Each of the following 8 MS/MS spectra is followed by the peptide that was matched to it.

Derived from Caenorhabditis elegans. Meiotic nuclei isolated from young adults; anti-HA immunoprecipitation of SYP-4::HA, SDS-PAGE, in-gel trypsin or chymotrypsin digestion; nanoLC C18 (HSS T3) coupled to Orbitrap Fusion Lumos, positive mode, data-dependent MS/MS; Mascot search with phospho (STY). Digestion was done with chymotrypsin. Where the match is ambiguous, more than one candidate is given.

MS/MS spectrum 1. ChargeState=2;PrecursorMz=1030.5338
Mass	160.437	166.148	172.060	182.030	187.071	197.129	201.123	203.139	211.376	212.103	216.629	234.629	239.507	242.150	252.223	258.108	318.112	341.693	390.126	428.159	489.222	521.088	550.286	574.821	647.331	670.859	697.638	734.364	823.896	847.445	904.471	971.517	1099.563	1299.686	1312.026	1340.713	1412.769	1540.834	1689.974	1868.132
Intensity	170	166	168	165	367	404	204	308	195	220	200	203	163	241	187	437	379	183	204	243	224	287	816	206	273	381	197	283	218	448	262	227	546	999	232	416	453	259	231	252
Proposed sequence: ISPNANHLGPLGGAIQMGEAL
How sure: fairly confident, 90%
Other candidates: none
Calculated monoisotopic mass: 2059.0521 Da
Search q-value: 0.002
Taxon: Caenorhabditis elegans
Annotation: 1299.686 b14, 1412.769 b15, 847.445 b8, 258.108 internal GEA, 318.112 internal MGE, 203.139 y2, 734.364 b7, 647.331 internal PNANHL, 904.471 b9, 1540.834 b16, 242.150 internal GAI, 201.123 b2

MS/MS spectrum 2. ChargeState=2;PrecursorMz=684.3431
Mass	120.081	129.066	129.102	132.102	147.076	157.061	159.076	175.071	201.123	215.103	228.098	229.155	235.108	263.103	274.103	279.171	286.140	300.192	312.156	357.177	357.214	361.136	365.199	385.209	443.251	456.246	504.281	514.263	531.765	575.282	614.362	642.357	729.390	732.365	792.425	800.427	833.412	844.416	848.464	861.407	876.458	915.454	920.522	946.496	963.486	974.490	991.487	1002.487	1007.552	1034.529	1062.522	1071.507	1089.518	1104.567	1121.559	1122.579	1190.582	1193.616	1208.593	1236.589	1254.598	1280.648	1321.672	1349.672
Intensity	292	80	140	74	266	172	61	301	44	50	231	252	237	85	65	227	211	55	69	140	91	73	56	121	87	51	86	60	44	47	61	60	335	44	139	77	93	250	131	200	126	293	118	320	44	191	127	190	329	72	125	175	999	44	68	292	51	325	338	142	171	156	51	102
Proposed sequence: SSADSKREIDFL
How sure: confident, 99%
Other candidates: none
Calculated monoisotopic mass: 1366.6729 Da
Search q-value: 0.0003
Taxon: Caenorhabditis elegans
Annotation: 1089.518 b10, 1208.593 a11, 1007.552 y8, 1193.616 y10, 946.496 a9, 175.071 b2, 1122.579 y9, 120.081 imm. F, 147.076 a2, 235.108 internal DF-CO, 228.098 b3-H2O, 279.171 y2, 861.407 b8, 974.490 b9, 1071.507 b10-H2O, 157.061 b2-H2O, 1280.648 y11, 1236.589 b11, 792.425 y6, 920.522 y7, 833.412 a8, 504.281 y8²⁺, 263.103 internal DF, 132.102 y1, 361.136 b4, 274.103 internal SAD, 159.076 internal SA, 514.263 internal REID, 1104.567 y9-H2O, 732.365 b7

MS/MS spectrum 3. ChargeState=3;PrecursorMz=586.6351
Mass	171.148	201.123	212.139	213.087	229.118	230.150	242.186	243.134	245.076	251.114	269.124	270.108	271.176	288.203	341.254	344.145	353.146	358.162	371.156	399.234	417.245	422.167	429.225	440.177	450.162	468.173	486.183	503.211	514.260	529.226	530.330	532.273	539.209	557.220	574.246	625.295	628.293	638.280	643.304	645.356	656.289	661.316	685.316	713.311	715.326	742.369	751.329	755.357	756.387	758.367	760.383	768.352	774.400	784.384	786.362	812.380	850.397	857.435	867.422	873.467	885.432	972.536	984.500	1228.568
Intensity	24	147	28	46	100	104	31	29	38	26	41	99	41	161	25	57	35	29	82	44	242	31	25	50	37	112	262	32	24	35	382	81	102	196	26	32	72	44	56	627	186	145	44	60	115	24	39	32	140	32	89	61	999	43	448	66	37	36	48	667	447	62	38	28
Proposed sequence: TKPGDTDAVVEDIERL
How sure: confident, 99%
Other candidates: none
Calculated monoisotopic mass: 1756.8843 Da
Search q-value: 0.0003
Taxon: Caenorhabditis elegans
Annotation: 774.400 y6, 873.467 y7, 645.356 y5, 786.362 b8, 885.432 b9, 530.330 y4, 486.183 internal PGDTD, 417.245 y3, 557.220 internal PGDTDA, 288.203 y2, 201.123 internal VE-CO, 756.387 y6-H2O, 715.326 b7, 230.150 b2, 229.118 internal VE, 270.108 internal PGD, 371.156 internal PGDT, 972.536 y8, 768.352 b8-H2O, 344.145 internal VED, 867.422 b9-H2O, 399.234 y3-H2O, 271.176 y2-NH3, 984.500 b10, 245.076 internal ED, 857.435 a9, 758.367 a8, 358.162 b7²⁺, 243.134 internal IE, 212.139 b2-H2O, 1228.568 b12, 514.260 internal DIER

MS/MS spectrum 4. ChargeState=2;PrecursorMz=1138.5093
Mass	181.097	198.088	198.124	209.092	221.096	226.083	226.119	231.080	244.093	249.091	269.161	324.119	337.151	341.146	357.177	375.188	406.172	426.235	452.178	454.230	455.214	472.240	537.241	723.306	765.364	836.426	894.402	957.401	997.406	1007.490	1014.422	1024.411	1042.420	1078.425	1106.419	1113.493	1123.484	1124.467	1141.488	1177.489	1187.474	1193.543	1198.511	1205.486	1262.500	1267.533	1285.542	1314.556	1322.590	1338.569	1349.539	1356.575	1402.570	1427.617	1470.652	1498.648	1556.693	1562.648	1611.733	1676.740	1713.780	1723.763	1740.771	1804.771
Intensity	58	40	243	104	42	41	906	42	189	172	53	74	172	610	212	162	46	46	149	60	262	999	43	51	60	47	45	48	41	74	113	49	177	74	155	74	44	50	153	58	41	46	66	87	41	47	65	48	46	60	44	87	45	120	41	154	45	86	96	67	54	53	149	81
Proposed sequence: M(ox)TSFGEEGNHVGSAAALEPQDL
How sure: fairly confident, 90%
Other candidates: none
Calculated monoisotopic mass: 2275.0063 Da
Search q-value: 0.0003
Taxon: Caenorhabditis elegans
Annotation: 472.240 y4, 341.146 internal PQD, 455.214 y4-NH3, 357.177 y3-H2O, 1042.420 b10-CH4SO, 249.091 b2, 375.188 y3, 1106.419 b10, 1498.648 b16-CH4SO, 1141.488 b11-CH4SO, 1740.771 b18-CH4SO, 1427.617 b15-CH4SO, 1611.733 b17-CH4SO, 1356.575 b14-CH4SO, 1205.486 b11, 1562.648 b16, 1804.771 b18, 1078.425 a10, 1198.511 b12-CH4SO, 1285.542 b13-CH4SO, 454.230 y4-H2O, 1177.489 a11, 1402.570 b14-H2O, 1349.539 b13, 221.096 a2, 231.080 b2-H2O, 1187.474 b11-H2O, 1262.500 b12

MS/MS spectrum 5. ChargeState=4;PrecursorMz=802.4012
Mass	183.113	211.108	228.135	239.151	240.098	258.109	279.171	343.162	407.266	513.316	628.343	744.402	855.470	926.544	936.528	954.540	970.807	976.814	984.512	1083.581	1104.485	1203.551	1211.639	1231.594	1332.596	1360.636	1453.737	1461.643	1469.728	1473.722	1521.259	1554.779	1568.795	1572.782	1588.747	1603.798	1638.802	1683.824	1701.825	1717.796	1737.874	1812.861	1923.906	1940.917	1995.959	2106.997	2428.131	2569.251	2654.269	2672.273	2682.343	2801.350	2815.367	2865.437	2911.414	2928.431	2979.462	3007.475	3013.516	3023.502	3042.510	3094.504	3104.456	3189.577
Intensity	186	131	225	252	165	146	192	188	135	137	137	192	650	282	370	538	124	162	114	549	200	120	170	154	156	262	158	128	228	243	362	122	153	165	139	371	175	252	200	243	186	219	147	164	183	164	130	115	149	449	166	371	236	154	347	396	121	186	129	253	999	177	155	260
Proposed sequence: LNDVREKVEQEEVEETERSEKDQKLF
How sure: fairly confident, 90%
Other candidates: none
Calculated monoisotopic mass: 3205.5739 Da
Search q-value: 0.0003
Taxon: Caenorhabditis elegans
Annotation: 855.470 b7, 1083.581 b9, 954.540 b8, 2672.273 b22, 2928.431 b24, 1603.798 parent²⁺, 936.528 b8-H2O, 1521.259 b25²⁺, 2911.414 b24-NH3, 926.544 a8, 3023.502 b25-H2O, 1469.728 b12, 228.135 b2, 279.171 y2, 343.162 b3, 1737.874 y14, 1995.959 y16, 1638.802 y13, 1211.639 b10, 240.098 internal EQ-H2O, 2106.997 y17-NH3, 976.814 b24³⁺, 1568.795 b13, 2654.269 b22-H2O, 258.109 internal EQ, 513.316 internal VREK, 407.266 y3, 211.108 b2-NH3, 2979.462 y24

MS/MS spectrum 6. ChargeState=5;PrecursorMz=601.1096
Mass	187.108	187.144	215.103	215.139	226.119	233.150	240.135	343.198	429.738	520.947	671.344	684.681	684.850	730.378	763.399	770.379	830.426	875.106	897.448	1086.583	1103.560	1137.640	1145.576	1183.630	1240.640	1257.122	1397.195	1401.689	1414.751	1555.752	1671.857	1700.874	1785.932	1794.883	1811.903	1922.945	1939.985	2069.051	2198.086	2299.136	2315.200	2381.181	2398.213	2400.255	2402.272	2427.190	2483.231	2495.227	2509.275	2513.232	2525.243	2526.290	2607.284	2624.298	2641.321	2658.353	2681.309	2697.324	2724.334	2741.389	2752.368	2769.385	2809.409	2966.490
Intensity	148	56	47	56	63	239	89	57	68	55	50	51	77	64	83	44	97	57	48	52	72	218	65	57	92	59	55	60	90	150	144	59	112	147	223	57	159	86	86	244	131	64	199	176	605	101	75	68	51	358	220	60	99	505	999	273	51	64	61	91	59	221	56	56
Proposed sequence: KDVTEEKQKAEDNKRREAIEQDQTL
How sure: fairly confident, 90%
Other candidates: none
Calculated monoisotopic mass: 3000.5112 Da
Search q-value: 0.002
Taxon: Caenorhabditis elegans
Annotation: 2641.321 b22, 2624.298 b22-NH3, 233.150 y2, 2769.385 b23, 830.426 b7, 2741.389 y23-NH3, 226.119 b2-H2O, 2526.290 b21, 1401.689 b12, 2752.368 b23-NH3, 343.198 b3, 215.139 y2-H2O, 1086.583 b9, 2509.275 b21-NH3, 671.344 y11-NH3²⁺

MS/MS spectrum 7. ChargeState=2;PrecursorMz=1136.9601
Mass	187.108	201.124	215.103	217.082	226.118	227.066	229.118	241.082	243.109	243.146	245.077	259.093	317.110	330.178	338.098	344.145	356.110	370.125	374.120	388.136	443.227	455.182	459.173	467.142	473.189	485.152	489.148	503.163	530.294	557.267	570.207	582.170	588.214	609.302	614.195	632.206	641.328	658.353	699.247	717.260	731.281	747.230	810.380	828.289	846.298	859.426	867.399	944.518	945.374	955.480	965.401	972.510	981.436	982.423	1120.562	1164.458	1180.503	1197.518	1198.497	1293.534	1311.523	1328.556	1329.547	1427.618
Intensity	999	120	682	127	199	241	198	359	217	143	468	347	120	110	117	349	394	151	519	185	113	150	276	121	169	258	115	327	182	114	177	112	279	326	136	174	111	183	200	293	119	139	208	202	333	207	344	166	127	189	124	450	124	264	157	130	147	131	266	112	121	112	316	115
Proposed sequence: DVEDEEEVMSENGSNKSNNF
How sure: confident, 99%
Other candidates: none
Calculated monoisotopic mass: 2271.9074 Da
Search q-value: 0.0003
Taxon: Caenorhabditis elegans
Annotation: 187.108 a2, 215.103 b2, 374.120 internal EDE, 356.110 internal EDE-H2O, 344.145 b3, 867.399 y8, 846.298 b7, 503.163 internal EDEE, 609.302 y5, 717.260 b6, 588.214 b5, 459.173 b4, 810.380 y7, 828.289 b7-H2O, 699.247 b6-H2O, 388.136 internal EEE, 570.207 b5-H2O, 473.189 internal VEDE, 370.125 internal EEE-H2O, 1180.503 y11-NH3, 1197.518 y11, 945.374 b8, 965.401 y17²⁺, 981.436 y9, 1311.523 y12-NH3, 1427.618 y13, 1328.556 y12, 330.178 internal SNK

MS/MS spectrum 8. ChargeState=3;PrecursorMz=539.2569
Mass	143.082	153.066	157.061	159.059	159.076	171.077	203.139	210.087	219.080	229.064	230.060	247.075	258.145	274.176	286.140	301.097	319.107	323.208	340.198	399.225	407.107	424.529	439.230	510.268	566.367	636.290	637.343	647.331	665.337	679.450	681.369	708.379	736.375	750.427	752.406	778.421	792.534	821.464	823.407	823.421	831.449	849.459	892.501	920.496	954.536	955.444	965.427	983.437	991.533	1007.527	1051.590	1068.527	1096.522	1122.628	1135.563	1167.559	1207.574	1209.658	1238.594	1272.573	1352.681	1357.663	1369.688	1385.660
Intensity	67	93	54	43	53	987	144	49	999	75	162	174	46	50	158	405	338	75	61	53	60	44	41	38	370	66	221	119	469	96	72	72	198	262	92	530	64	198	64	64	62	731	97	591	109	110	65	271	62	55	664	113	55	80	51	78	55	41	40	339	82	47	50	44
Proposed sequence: DMC(cam)SAPGGKTSHIAAL
How sure: fairly confident, 90%
Other candidates: none
Calculated monoisotopic mass: 1614.7494 Da
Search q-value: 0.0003
Taxon: Caenorhabditis elegans
Annotation: 219.080 a2, 1051.590 y11, 301.097 internal C(cam)SA-H2O, 319.107 internal C(cam)SA, 247.075 b2, 203.139 y2, 954.536 y10, 1122.628 y12, 229.064 b2-H2O, 340.198 internal PGGK, 407.107 b3, 1369.688 y14, 274.176 y3, 1209.658 y13, 439.230 internal TSHI